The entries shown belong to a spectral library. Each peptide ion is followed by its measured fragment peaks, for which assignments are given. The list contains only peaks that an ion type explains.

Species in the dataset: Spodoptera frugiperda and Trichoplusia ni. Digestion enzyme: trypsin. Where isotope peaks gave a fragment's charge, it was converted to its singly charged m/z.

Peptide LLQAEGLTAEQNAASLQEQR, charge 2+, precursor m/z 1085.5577
1445.698 / 1000 <y13>
1344.651 / 692 <y12>
1615.802 / 591 <y15>
1273.613 / 577 <y11>
760.395 / 472 <y6>
560.276 / 451 <y4>
1144.571 / 436 <y10>
303.177 / 377 <y2>
355.234 / 371 <b3>
1016.512 / 347 <y9>
831.431 / 334 <y7>
902.469 / 262 <y8>
199.181 / 258 <a2>
1744.847 / 242 <y16>
432.221 / 235 <y3>
175.119 / 209 <y1>
227.175 / 206 <b2>
1815.887 / 201 <y17>
673.364 / 186 <y5>
242.150 / 174 <internal LQ>
200.103 / 173 <internal QA>
1558.784 / 169 <y14>
329.146 / 160 <internal QAE>
1127.547 / 127 <y10-NH3>
612.336 / 122 <b6>
1427.676 / 119 <y13-H2O>
313.187 / 108 <internal LQA>
258.108 / 101 <internal EQ>
426.274 / 96 <b4>
1255.603 / 91 <y11-H2O>
442.231 / 86 <internal LQAE>
187.071 / 79 <internal EG>
371.193 / 78 <internal LQE>
343.197 / 77 <internal GLTA>
215.139 / 73 <internal LT>
1598.768 / 72 <y15-NH3>
201.087 / 70 <internal AE>
1925.929 / 67 <y18-H2O>
499.251 / 61 <internal LQEQ>
Confidence: very strong

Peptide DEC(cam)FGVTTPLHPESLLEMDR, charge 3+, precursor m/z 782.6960
1089.526 / 1000 <y9>
1436.724 / 440 <y12>
133.043 / 412 <immonium C(cam)>
110.072 / 360 <immonium H>
1226.585 / 332 <y10>
120.081 / 248 <immonium F>
175.120 / 226 <y1>
1794.907 / 173 <y16>
245.077 / 173 <b2>
405.109 / 158 <b3>
280.112 / 147 <internal C(cam)F-CO>
217.081 / 133 <a2>
348.203 / 124 <internal PLH>
365.128 / 111 <internal C(cam)FG>
1208.573 / 106 <y10-H2O>
129.102 / 93 <internal GV-CO>
1638.814 / 90 <y14>
1941.982 / 89 <y17>
201.124 / 69 <internal VT>
863.430 / 65 <y7>
421.190 / 51 <y3>
258.145 / 51 <internal GVT>
1537.777 / 51 <y13>
240.135 / 48 <internal GVT-H2O>
183.149 / 45 <internal PL-CO>
157.097 / 41 <internal GV>
1339.666 / 41 <y11>
308.107 / 40 <internal C(cam)F>
377.114 / 40 <a3>
227.176 / 35 <internal LL>
235.119 / 35 <internal HP>
199.181 / 34 <internal LL-CO>
211.145 / 34 <internal PL>
314.133 / 33 <internal PES>
173.129 / 33 <internal VT-CO>
Confidence: very strong

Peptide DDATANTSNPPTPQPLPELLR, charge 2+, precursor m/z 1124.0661
1357.785 / 1000 <y12>
1062.631 / 224 <y9>
837.519 / 151 <y7>
627.382 / 150 <y5>
1260.731 / 144 <y11>
175.119 / 91 <y1>
1471.824 / 69 <y13>
385.135 / 67 <b4-H2O>
1558.860 / 57 <y14>
456.173 / 54 <b5-H2O>
521.273 / 52 <internal PPTPQ>
296.160 / 50 <internal PPT>
216.098 / 48 <internal NT>
302.098 / 44 <b3>
403.146 / 40 <b4>
1340.758 / 37 <y12-NH3>
287.135 / 35 <internal TAN>
226.119 / 34 <internal PQ>
401.286 / 33 <y3>
1163.678 / 30 <y10>
288.203 / 23 <y2>
689.269 / 23 <b7>
474.183 / 21 <b5>
1339.766 / 21 <y12-H2O>
231.061 / 20 <b2>
173.092 / 19 <internal AT>
671.267 / 18 <b7-H2O>
1773.934 / 15 <y16>
588.224 / 14 <b6>
Confidence: very strong

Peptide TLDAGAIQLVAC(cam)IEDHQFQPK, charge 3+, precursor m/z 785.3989
187.144 / 1000 <a2>
1372.629 / 277 <y11>
120.081 / 226 <immonium F>
242.150 / 226 <internal IQ>
315.129 / 202 <internal DAGA>
215.139 / 201 <b2>
244.165 / 196 <y2>
330.166 / 159 <b3>
355.234 / 136 <internal IQL>
1471.702 / 127 <y12>
244.093 / 116 <internal DAG>
1301.587 / 97 <y10>
129.102 / 86 <y1-H2O>
1584.781 / 84 <y13>
341.218 / 71 <internal QLV>
1028.478 / 63 <y8>
110.072 / 63 <immonium H>
147.113 / 62 <y1>
313.187 / 59 <internal AIQ>
214.155 / 58 <internal IQ-CO>
1141.573 / 57 <y9>
1695.820 / 55 <y14-NH3>
201.123 / 52 <internal LD-CO>
899.433 / 50 <y7>
197.128 / 48 <b2-H2O>
229.117 / 48 <internal LD>
200.103 / 36 <internal AGA>
226.156 / 36 <y2-H2O>
312.154 / 35 <b3-H2O>
159.076 / 33 <internal DA-CO>
511.251 / 33 <b6-H2O>
187.071 / 32 <internal DA>
130.086 / 31 <y1-NH3>
354.214 / 30 <y3-H2O>
370.210 / 29 <internal GAIQ>
647.353 / 26 <y5>
Confidence: very strong